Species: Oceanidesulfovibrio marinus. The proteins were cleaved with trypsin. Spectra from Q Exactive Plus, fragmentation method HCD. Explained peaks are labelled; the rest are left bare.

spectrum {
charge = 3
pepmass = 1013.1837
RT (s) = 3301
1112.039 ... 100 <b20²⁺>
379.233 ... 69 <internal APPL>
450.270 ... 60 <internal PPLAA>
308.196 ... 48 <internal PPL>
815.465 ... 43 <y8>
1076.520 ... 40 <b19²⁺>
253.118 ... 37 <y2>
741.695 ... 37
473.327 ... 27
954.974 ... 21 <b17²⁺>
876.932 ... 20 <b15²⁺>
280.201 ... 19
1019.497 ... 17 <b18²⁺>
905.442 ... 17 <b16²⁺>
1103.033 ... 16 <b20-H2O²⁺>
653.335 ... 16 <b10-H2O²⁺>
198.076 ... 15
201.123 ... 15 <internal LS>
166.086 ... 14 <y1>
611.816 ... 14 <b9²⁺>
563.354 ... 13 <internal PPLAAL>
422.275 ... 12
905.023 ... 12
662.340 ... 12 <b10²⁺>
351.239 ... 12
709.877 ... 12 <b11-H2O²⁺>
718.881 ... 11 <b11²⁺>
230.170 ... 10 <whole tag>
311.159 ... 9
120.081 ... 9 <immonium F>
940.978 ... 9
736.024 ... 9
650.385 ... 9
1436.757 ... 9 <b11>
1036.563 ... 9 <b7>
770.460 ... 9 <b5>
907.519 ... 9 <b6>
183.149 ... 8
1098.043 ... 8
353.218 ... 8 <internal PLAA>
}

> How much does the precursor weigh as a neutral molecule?
Result 3036.529 Da; calc: (m/z − 1.00728) × 3.

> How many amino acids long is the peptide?
Peptide length = 28 residues.

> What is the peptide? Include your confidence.
(tmt)-LAENLHEGETIGSGDGVENAPPLAALSF
How sure: high

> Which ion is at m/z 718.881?
At m/z 718.881: b11²⁺, corresponding to the first 11 residues (LAENLHEGETI), charge 2+.

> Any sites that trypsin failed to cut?
None present.

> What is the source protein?
Uncharacterized protein (E8L03_20025, A0ABX6NN58), residues 207 to 234; the same sequence is also encoded elsewhere (other genes: 1).

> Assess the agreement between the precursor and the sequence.
By calculation the m/z is 1013.1820, which means an error of +1.6 ppm.